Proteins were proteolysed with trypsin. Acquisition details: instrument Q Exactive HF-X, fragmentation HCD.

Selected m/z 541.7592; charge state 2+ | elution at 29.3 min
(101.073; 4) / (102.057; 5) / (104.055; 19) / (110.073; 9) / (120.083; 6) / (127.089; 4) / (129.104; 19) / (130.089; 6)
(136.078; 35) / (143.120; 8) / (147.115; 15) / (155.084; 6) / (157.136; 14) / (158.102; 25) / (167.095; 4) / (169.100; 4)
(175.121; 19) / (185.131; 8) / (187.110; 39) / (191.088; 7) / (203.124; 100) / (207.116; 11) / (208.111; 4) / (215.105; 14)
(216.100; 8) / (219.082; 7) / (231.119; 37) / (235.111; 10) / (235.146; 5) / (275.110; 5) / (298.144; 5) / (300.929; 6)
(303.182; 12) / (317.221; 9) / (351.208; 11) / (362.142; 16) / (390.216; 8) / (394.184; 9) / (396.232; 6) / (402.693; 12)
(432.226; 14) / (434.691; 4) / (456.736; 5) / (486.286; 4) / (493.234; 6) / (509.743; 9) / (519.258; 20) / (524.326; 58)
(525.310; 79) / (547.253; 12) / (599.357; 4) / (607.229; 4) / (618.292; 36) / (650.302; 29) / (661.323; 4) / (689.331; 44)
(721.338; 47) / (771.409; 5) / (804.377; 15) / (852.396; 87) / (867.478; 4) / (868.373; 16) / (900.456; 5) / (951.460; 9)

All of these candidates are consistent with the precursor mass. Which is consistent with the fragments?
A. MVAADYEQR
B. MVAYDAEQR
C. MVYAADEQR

MVYAADEQR, option C.

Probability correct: 99%
Ions assigned:
imm(Q) 101.073
imm(E) 102.057
imm(M) 104.055
imm(Y) 136.078
y_1 175.121
a_2 203.124
int YA-CO 207.116
b_2 231.119
int YA 235.111
y_2 303.182
b_3 394.184
y_3 432.226
y_4 547.253
y_5 618.292
y_6 689.331
y_7 852.396
y_8 951.460